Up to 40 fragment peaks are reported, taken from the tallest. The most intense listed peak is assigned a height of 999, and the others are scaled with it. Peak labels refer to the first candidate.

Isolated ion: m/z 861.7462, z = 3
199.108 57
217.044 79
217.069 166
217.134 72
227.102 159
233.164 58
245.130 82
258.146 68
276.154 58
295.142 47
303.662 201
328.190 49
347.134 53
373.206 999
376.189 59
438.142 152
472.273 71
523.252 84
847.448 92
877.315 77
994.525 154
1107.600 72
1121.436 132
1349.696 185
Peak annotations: 276.154 = y2 +EK | 373.206 = y3 +P | 472.273 = y4 +V | 847.448 = y7 +FDL | 994.525 = y8 +F | 1107.600 = y9 +L | 1349.696 = y13 | 438.142 = b3 +YNC[+57.0215] | 877.315 = b6 +YFE | 1121.436 = b8 +PF | 258.146 = y2-H2O | 199.108 = internal EP-CO | 217.134 = internal PF-CO | 227.102 = internal EP | 245.130 = internal PF | 295.142 = internal FF | 523.252 = internal LFFD
Rank 1: YNC[+57.0215]YFEPFIGGGALFFDLVPEK [probable, 90%]
Modifications: carbamidomethylation on C3
Elemental formula: C125H171N25O33S
Calculated mass: 2582.2192 Da
Cleavages seen: 10 of 21
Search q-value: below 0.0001
Organism: Streptococcus mutans
Order not shown by the fragments: Y1-C3, Y4-E6, P7-F8, G10-A13, F16-L18, E21-K22

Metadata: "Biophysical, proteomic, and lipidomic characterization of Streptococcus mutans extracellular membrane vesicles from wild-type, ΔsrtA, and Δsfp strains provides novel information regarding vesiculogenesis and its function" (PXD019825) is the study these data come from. Material from Streptococcus mutans serotype C was analysed. The sample: material: cytoplasmic membrane; medium: Terleckyj defined medium; genotype: wild type. Protease: trypsin. Spectrometer: Q Exactive HF.